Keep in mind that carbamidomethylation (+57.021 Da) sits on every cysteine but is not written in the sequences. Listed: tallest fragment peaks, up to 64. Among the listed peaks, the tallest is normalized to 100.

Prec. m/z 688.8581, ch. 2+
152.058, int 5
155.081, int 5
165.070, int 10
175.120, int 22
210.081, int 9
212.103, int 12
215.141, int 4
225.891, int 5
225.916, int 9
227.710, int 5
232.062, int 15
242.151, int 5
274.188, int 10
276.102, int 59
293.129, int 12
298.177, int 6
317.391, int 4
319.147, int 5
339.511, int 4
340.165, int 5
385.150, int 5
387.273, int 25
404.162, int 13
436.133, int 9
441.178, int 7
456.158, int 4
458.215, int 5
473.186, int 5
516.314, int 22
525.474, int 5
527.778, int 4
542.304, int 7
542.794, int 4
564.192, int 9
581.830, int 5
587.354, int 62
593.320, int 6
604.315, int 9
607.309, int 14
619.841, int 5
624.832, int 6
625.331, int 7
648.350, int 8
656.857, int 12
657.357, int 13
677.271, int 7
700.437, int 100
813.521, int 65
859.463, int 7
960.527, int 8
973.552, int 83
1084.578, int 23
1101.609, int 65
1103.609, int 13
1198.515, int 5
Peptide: GAM(+15.99)QCILAELVR
Confidence: firm, 99%
Formula: C57H101N17O18S2; Calculated monoisotopic mass: 1375.6952 Da; Mass error: +4.7 ppm; Order not shown by the fragments: G1-A2
Fragment ions: y6 (700.437), y8 (973.552), y7 (813.521), y9 (1101.609), y5 (587.354), b3 (276.102), y3 (387.273), y9-NH3 (1084.578), y1 (175.120), y4 (516.314), b4 (404.162), parent-CH4SO++ M+1 (657.357), b3-CH4SO (212.103), parent-CH4SO++ (656.857), y2 (274.188), b5 (564.192), internal M(+15.99)QC (436.133), y9-H2O++ (542.304), y10++ M+1 (625.331), b6 (677.271), y10++ (624.832), b4-CH4SO (340.165), y9-NH3++ (542.794)

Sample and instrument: Cleaved with trypsin. Measured on Q Exactive HF (HCD).